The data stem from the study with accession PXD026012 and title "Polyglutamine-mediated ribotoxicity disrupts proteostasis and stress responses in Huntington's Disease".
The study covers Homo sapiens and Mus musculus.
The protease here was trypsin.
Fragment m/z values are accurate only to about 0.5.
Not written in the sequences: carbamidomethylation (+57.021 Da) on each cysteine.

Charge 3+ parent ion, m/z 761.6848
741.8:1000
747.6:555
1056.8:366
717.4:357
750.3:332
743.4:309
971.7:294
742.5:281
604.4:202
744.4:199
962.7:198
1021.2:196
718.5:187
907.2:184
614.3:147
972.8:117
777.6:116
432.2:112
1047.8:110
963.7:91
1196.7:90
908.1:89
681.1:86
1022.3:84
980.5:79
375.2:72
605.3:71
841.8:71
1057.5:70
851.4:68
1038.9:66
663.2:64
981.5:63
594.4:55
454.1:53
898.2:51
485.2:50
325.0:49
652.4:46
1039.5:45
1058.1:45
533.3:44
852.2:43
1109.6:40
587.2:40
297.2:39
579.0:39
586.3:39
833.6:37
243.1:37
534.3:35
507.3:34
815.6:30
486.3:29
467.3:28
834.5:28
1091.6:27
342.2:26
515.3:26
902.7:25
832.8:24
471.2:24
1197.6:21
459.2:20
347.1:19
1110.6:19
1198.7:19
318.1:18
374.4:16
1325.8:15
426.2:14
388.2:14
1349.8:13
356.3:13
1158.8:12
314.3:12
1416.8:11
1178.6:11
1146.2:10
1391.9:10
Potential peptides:
#1 [Carbamyl]-QAVEMKNDKSEEEQSSSSVK	80%
#2 something unlisted	20%
Precursor neutral mass: 2282.033 Da
Ions assigned:
y19++: 1056.8
y17++: 971.7
y17-H2O++: 962.7
y18++: 1021.2
y16++: 907.2
y14++: 777.6
y19-H2O++: 1047.8
y11: 1196.7
y18+++: 681.1
y9: 980.5
y8: 851.4
y12++: 663.2
y9 isotope: 981.5
y6: 594.4
b4-NH3: 454.1
b11++: 652.4
y8 isotope: 852.2
y10: 1109.6
b2: 243.1
y5: 507.3
b3: 342.2
b4: 471.2
y11 isotope: 1197.6
y10 isotope: 1110.6